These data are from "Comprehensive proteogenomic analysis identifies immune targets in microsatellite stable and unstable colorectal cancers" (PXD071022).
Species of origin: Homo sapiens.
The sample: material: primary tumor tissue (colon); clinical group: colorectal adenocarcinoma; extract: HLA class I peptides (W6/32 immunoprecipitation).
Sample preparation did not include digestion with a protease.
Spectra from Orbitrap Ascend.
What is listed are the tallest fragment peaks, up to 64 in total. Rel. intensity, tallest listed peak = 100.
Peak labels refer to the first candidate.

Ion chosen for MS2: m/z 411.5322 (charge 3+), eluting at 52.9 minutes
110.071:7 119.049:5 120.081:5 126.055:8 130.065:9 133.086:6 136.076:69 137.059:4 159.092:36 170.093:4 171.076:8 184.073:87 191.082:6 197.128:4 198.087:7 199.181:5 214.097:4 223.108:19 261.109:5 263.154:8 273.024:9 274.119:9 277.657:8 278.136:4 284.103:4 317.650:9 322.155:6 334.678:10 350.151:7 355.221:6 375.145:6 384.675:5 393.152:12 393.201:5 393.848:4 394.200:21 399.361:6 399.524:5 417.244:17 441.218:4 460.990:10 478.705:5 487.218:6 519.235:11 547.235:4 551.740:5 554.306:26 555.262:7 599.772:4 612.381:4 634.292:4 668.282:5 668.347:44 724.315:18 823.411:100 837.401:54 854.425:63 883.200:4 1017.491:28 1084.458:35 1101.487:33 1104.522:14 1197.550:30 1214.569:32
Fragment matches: 417.244 y3 +REL | 554.306 y4 +H | 277.657 y4^2 | 668.347 y5 +N | 334.678 y5^2 | 854.425 y6 +W | 1017.491 y7 +Y | 1104.522 y8 +S | 1101.487 b8 | 837.401 y6-NH3 | 198.087 b2-H2O | 547.235 b4-H2O | 1084.458 b8-NH3 | 322.155 internal-YW-CO | 350.151 internal-YW | 110.071 imm H | 136.076 imm Y | 159.092 imm W
Top candidate: QSYWNHREL
Certainty: high, 99%
Also possible: none found
Mods: none | Elemental formula: C55H77N17O16 | Monoisotopic mass: 1231.5734 Da | Precursor error: +1.1 ppm | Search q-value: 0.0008 | Protein: Chromodomain-helicase-DNA-binding protein 4 (CHD4, Q14839) | Observed mass: 1231.575 Da | Order taken from the database: R7-E8